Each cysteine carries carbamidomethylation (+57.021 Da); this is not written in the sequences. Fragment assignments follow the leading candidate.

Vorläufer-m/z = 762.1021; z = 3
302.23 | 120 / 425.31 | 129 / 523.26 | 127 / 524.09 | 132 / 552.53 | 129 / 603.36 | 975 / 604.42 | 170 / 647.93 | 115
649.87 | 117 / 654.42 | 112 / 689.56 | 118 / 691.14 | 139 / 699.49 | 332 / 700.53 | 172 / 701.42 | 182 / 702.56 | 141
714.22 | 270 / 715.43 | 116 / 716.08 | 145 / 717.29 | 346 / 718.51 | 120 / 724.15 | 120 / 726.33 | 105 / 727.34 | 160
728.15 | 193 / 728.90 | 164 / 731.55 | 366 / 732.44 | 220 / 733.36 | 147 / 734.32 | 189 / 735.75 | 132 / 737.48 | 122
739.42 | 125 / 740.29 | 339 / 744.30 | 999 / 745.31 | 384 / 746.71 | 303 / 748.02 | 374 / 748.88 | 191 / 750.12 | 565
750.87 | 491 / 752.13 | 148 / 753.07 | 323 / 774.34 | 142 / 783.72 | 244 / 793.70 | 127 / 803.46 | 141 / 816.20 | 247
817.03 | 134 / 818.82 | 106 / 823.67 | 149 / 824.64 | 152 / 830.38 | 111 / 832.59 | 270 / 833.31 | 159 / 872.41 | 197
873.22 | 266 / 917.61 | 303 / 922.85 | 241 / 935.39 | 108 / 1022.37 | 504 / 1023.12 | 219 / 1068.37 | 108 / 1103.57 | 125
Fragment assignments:
| m/z | ion |
|---|---|
| 603.36 | y5+ |
| 803.46 | y7+ +TV |
| 917.61 | y8+ +N |
| 816.20 | y14++ |
| 872.41 | y15++ +L |
| 1022.37 | y18++ +EAV |
| 654.42 | b6+ |
| 737.48 | b7-H2O+ |
| 523.26 | b5-H2O+ or y9++ |
| 604.42 | y5+ 13C |
Candidate peptides:
  QIEAVLTLLEEKNTVPFIAR [90%]
Mods: none; Formula: C104H174N26O31; Theoretical neutral mass: 2283.2838 Da; Explained intensity: 20%; Backbone bonds with an ion: 6 of 19; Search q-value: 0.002; Neutral mass: 2283.284 Da; Order not shown by the fragments: Q1-I2, E3-V5, T7-K12, T14-V15, P16-R20

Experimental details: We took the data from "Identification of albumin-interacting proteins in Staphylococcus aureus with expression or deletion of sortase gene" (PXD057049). Species: Staphylococcus aureus. Recorded for this sample: genotype: wild type; treatment: albumin bait; extract: albumin pull-down. Cleavage enzyme: trypsin. Spectra were recorded on LTQ Orbitrap Elite using CID fragmentation. Fragment masses are of low resolution, good to about 0.5 m/z.